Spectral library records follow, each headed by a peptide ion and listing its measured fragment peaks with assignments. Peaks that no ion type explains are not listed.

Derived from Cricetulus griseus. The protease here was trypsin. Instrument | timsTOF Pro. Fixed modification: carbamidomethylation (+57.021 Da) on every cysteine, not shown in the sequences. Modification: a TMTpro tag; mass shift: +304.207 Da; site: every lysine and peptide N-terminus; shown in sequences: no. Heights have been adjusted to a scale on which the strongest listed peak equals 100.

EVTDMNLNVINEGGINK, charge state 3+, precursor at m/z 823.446
451.317 23 y1
452.267 10 y6-H2O 2+
533.324 9 b2
565.363 57 y2
634.371 24 b3
735.462 28 y4
749.398 89 b4
792.486 60 y5
880.446 29 b5
921.531 10 y6
976.479 11 b6-H2O
994.481 100 b6
1035.577 36 y7
1107.576 25 b7
1148.666 10 y8
1204.574 15 b8-NH3
1221.609 15 b8
1320.659 98 b9
Reliability: 99%